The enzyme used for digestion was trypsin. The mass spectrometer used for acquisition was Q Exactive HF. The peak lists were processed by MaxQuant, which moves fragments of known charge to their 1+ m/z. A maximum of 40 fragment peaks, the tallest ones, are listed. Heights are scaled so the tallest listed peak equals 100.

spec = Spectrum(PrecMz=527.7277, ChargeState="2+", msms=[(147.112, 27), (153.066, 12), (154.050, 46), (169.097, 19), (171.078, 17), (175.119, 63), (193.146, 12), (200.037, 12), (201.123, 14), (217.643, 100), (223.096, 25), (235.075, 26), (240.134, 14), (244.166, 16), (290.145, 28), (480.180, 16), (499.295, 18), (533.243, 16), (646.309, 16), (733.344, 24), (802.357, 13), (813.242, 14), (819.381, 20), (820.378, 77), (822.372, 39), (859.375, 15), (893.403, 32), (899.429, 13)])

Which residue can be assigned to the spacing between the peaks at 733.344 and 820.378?
With a residue mass of 87.032, serine (S) matches the gap of 87.034.

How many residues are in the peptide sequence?
Residues: 9.

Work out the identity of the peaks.
* 171.078 = b2-CH4SO
* 175.119 = y1
* 235.075 = b2
* 290.145 = y2
* 646.309 = y5
* 733.344 = y6
* 802.357 = y7-H2O
* 820.378 = y7

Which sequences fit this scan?
SM[Oxidation]SSLQDDR [very strong, 99%]

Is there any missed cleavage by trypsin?
Missed sites: 0.

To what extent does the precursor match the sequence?
Theory gives m/z 527.7271; the error is then +1.1 ppm.